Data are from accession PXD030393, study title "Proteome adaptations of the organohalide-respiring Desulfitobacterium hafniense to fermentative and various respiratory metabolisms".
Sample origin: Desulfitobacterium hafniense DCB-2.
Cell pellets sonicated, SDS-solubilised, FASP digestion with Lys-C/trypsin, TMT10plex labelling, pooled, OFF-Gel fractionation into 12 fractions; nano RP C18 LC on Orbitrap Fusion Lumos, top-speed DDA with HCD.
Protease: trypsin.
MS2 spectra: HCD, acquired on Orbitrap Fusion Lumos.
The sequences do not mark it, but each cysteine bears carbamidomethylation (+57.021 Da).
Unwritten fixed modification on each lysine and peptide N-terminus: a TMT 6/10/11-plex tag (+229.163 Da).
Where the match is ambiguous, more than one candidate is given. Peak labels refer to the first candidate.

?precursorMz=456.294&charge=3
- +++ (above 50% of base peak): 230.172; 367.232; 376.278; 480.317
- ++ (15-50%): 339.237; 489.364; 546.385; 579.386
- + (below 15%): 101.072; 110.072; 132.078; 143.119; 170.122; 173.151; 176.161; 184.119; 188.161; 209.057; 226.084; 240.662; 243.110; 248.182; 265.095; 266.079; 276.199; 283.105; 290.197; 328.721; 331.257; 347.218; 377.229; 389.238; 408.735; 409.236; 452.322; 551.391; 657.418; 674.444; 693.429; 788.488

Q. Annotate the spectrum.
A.
ion	m/z
y_1 +K	376.278
y_2 +I	489.364
y_3 +G	546.385
y_4 +Q	674.444
y_5 +N	788.488
b_1 +H	367.232
b_1 2+	184.119
b_2 +L	480.317
b_2 2+	240.662
b_3 +V	579.386
b_3 2+	290.197
b_4 +N	693.429
b_4 2+	347.218
y_4-NH3	657.418
a_1	339.237
a_2	452.322
a_3	551.391
int. NQ	243.110
immonium Q	101.072
immonium H	110.072
intact tag	230.172

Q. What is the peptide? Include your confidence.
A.
- HLVNQGIK 0.99